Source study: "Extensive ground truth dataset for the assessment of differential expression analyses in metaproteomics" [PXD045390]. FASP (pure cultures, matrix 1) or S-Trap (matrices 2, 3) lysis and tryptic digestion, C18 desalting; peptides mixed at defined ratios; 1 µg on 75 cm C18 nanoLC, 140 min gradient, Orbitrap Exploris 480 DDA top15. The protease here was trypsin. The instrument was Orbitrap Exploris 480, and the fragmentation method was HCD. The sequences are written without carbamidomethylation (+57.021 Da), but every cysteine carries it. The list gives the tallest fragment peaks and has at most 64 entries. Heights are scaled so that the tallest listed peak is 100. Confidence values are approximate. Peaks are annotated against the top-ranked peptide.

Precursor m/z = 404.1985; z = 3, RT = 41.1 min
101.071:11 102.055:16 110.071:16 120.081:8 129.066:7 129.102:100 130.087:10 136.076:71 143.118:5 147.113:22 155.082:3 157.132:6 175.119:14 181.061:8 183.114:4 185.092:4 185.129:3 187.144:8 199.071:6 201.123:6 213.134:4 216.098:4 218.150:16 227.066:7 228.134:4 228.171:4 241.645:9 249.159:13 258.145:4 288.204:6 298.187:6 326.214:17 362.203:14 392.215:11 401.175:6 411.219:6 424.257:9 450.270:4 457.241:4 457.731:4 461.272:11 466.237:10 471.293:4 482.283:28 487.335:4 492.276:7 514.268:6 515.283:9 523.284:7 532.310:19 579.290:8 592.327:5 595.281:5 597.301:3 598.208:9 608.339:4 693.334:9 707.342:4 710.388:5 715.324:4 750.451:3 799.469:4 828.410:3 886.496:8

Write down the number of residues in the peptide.
10 residues in total.

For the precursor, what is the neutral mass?
The expression (m/z − 1.00728) × 3 evaluates to 1209.574 Da.

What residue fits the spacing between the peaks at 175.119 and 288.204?
The residue mass of leucine or isoleucine (L/I) is 113.084, which matches the gap of 113.085.

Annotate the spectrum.
175.119 = y1 +R, 288.204 = y2 +I, 213.134 = y3++ +H, 482.283 = y4 +G, 241.645 = y4++, 298.187 = y5++ +I, 710.388 = y6 +D, 411.219 = y7-NH3++, 227.066 = b2-NH3, 598.208 = b5-H2O, 101.071 = a1, 216.098 = a2, 102.055 = immonium E, 110.071 = immonium H

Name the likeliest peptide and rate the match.
  QDEQDIGHIR | 99%

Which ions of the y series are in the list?
y1, y2, y3, y4, y5 and y6.

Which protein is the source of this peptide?
Coenzyme A biosynthesis bifunctional protein CoaBC (coaBC, Q1MMF4, Rhizobium johnstonii), residues 68 to 77 (shared; other genes: 1).

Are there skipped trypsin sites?
No missed sites.